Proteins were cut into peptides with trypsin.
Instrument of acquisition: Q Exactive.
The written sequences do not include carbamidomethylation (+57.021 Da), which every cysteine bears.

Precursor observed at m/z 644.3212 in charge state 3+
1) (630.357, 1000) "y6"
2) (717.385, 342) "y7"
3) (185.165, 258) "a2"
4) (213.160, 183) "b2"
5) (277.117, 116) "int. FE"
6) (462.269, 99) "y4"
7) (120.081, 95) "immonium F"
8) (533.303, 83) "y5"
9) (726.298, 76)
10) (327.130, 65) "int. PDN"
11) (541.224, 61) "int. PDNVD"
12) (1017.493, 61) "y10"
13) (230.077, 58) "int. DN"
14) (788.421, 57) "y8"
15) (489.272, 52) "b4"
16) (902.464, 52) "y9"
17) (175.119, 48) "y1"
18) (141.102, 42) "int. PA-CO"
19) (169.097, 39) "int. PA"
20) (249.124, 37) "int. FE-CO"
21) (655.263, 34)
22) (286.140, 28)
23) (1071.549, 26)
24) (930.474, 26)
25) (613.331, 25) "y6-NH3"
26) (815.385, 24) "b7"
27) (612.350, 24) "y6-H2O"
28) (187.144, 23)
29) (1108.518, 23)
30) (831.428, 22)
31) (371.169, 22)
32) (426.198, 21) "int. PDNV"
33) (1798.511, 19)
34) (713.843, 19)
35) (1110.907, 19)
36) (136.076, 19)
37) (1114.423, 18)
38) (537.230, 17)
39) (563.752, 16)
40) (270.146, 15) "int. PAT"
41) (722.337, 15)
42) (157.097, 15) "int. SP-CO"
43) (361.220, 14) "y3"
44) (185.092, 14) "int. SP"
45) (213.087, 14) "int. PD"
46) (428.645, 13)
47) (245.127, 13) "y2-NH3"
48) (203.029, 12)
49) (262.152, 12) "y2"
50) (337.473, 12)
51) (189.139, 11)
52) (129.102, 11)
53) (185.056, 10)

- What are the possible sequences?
  LVFEPDNVDNASPATVSR [secure]

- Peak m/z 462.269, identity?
  What appears at m/z 462.269 is y4, namely the last 4 residues (TVSR), charge 1+.

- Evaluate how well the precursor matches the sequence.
  Error in ppm: -0.7 (calculated m/z 644.3217).

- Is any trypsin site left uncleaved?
  No, none.

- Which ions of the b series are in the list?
  b2, b4 and b7.